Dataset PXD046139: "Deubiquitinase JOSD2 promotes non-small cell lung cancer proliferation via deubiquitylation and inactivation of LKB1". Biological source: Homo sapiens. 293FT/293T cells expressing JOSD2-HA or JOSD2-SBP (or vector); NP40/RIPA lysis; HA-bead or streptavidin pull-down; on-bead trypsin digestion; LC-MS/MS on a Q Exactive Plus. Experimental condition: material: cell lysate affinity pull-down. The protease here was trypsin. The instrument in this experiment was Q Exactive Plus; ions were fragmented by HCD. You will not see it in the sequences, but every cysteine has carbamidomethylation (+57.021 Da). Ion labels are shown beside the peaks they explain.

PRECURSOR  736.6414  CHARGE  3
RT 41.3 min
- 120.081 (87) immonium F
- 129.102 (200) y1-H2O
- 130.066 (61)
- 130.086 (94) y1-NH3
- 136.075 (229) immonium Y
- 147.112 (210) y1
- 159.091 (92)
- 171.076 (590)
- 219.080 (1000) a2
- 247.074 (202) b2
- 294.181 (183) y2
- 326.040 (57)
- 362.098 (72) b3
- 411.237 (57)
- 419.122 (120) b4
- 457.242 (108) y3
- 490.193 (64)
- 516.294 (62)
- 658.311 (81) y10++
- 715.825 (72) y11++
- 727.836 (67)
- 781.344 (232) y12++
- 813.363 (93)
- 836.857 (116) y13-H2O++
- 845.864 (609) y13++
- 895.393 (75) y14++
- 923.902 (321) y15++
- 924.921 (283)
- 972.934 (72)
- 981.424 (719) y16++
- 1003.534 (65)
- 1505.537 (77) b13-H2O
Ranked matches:
- DMDGVEMDETDREVEYFK	99%
PTMs: none; Molecular formula: C92H138N22O37S2; Precursor error: -0.5 ppm; Cleavages seen: 10 of 17; Species: Homo sapiens; Measured neutral mass: 2206.902 Da